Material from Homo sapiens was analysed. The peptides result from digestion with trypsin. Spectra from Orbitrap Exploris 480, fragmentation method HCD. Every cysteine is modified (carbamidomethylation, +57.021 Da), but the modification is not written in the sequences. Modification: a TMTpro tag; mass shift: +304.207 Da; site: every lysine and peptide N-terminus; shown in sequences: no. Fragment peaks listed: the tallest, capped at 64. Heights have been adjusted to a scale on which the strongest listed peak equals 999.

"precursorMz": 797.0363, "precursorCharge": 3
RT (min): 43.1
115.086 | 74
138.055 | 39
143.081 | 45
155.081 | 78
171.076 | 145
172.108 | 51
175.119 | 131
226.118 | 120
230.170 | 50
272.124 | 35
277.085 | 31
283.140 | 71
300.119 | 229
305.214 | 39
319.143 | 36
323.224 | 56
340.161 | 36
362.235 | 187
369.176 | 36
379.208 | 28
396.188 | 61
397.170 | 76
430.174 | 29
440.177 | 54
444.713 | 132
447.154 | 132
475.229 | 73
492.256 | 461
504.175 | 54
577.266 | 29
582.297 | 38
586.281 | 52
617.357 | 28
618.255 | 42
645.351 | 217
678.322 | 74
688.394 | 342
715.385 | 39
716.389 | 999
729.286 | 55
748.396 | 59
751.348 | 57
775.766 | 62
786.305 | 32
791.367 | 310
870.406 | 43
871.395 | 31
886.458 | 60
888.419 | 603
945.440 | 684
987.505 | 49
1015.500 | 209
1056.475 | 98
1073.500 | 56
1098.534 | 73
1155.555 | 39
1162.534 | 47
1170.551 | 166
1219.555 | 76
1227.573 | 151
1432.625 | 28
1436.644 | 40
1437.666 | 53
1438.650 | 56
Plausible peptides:
1. GP(ox)P(ox)GAP(ox)GEM(ox)GPQGPP(ox)GEP(ox)GFR, leaning
Explained peaks:
- 143.081: internal P(ox)G-CO
- 155.081: internal GP
- 171.076: internal P(ox)G
- 175.119: y1
- 226.118: internal PQ
- 277.085: internal EM(ox)
- 283.140: internal GPQ
- 300.119: internal P(ox)GE
- 305.214: intact tag
- 340.161: internal GPQG
- 362.235: b1
- 379.208: y3
- 396.188: y7^2
- 397.170: internal PP(ox)GE
- 430.174: internal M(ox)GPQ
- 444.713: y8^2
- 447.154: internal P(ox)GEM(ox)
- 475.229: y4-NH3
- 492.256: y4
- 504.175: internal P(ox)GEM(ox)G
- 577.266: y11-NH3^2
- 617.357: a4
- 645.351: b4
- 678.322: y6
- 688.394: a5
- 716.389: b5
- 791.367: y7
- 870.406: y8-H2O
- 871.395: y8-NH3
- 886.458: b7
- 888.419: y8
- 945.440: y9
- 987.505: a8
- 1015.500: b8
- 1056.475: y10-NH3
- 1073.500: y10
- 1098.534: b9-CH4SO
- 1155.555: b10-CH4SO
- 1162.534: b9
- 1170.551: y11
- 1219.555: b10
- 1227.573: y12